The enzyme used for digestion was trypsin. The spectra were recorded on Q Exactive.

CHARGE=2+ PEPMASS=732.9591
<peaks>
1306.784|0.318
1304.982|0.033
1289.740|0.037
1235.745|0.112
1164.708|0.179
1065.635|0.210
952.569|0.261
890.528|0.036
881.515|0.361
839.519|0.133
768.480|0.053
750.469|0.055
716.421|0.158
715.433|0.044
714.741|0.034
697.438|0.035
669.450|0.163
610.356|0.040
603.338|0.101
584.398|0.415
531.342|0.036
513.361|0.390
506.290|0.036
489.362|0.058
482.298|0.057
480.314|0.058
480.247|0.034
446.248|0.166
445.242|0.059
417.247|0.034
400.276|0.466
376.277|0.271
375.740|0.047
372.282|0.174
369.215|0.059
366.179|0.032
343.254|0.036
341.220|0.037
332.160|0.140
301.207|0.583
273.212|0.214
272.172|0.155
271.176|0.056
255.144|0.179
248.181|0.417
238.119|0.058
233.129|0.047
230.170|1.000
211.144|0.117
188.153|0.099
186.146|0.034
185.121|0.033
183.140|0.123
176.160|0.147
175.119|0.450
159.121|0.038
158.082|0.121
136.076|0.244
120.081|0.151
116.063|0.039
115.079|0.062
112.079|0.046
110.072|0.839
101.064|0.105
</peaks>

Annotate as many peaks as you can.
* 175.119 = y1
* 230.170 = cleaved tag
* 255.144 = y2-NH3
* 272.172 = y2
* 273.212 = a1
* 301.207 = b1
* 369.215 = int. LAPS
* 372.282 = a2
* 400.276 = b2
* 482.298 = int. PSAIL
* 513.361 = b3
* 584.398 = b4
* 610.356 = int. PSAILQ
* 697.438 = y6
* 750.469 = b6-H2O
* 768.480 = b6
* 839.519 = b7
* 881.515 = y8
* 952.569 = y9
* 1065.635 = y10
* 1164.708 = y11

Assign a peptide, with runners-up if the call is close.
[TMT6plex]-AVLAPSAILQPR, 0.99

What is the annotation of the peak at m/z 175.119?
The peak at m/z 175.119 is assigned to y1, which represents the last residue (R), charge 1+.

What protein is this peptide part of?
von Willebrand factor C and EGF domain-containing protein (VWCE, Q96DN2), residues 267 to 278.

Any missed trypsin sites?
No, none.